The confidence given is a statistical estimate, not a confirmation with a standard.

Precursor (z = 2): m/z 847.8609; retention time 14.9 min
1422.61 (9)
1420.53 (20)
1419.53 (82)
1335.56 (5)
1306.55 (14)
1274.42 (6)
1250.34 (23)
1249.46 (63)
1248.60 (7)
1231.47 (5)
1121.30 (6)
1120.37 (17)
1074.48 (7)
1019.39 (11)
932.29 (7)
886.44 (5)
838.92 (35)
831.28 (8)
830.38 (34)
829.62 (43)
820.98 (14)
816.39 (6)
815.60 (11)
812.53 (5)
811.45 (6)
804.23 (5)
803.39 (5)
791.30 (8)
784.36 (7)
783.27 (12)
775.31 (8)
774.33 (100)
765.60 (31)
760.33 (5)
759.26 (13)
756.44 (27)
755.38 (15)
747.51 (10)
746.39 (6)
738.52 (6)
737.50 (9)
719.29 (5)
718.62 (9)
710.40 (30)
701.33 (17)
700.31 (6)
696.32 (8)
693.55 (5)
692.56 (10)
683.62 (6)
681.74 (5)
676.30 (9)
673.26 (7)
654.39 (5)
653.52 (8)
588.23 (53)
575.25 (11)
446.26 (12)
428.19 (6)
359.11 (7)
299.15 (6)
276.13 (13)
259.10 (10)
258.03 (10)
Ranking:
1) NASSSSSSHSSTEGLQE	secure, 99%
Modifications: none
Chemical formula: C64H103N21O33
Calculated monoisotopic mass: 1693.7027 Da
Bond coverage: 12 of 16
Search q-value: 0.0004
Peptide ends: one end was not made by the enzyme
Stretches of unproven order: N1-A2, S8-S10
Labelled peaks: y2-H2O = 258.03, y2-NH3 = 259.10, y2 = 276.13, y4-H2O = 428.19, y4 = 446.26, y5 = 575.25, y6 = 676.30, b15++ = 710.40, y15++ = 755.38, b16++ = 774.33, prec-H2O++ = 838.92, b10 = 932.29, b11 = 1019.39, y10 = 1074.48, b12 = 1120.37, b12 13C = 1121.30, y12 = 1248.60, b13 = 1249.46, b13 13C = 1250.34, b14 = 1306.55, y13 = 1335.56, b15 = 1419.53, b15 13C = 1420.53, y14 = 1422.61

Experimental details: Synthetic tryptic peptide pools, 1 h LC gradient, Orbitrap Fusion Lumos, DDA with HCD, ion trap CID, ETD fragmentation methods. Sample details: run type: standard; material: synthetic tryptic peptide pool. Precursor fragmentation: CID. Low-resolution MS/MS; allow 0.5 m/z on fragment masses. The peptides are synthetic standards.